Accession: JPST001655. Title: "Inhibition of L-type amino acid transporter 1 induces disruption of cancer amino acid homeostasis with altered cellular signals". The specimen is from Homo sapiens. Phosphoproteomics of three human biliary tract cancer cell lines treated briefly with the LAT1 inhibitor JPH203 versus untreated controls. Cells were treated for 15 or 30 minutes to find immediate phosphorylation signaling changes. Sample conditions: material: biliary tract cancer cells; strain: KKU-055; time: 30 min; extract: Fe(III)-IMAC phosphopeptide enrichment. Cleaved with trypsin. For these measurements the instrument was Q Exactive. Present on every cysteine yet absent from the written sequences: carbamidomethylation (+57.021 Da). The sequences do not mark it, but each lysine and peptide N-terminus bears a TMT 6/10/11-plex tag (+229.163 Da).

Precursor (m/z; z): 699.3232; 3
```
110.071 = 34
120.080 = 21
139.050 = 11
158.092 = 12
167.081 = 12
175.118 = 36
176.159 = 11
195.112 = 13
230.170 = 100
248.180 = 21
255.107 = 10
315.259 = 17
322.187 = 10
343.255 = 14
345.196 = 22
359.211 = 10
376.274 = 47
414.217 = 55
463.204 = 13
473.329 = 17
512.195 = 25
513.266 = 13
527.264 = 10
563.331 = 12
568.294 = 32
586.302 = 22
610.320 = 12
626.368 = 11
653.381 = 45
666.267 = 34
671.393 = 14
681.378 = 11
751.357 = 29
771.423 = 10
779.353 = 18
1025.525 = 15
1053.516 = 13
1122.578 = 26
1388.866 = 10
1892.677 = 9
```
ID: DS[Phospho]PGIPPS[Phospho]ANAHQLFR (confidence 99%)
Modifications: phosphorylation on S2 and phosphorylation on S8; Mass error: -0.7 ppm; Bonds covered: 8 of 15; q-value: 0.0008; Source protein: Ribosomal protein S6 kinase alpha-3 (RPS6KA3, P51812); Protein's organism: Homo sapiens
Fragment ions:
- imm(H), 110.07
- imm(F), 120.08
- y1-NH3, 158.09
- y1, 175.12
- internal PP, 195.11
- tag ion, 230.17
- y2, 322.19
- b1, 345.20
- b2-H3PO4, 414.22
- b2, 512.20
- y9-H3PO4(2+), 513.27
- y4, 563.33
- b4-H3PO4, 568.29
- y11-H3PO4(2+), 610.32
- b4, 666.27
- b5-H3PO4, 681.38
- a5, 751.36
- y6, 771.42
- b5, 779.35
- y9-H3PO4, 1025.53
- y10-H3PO4, 1122.58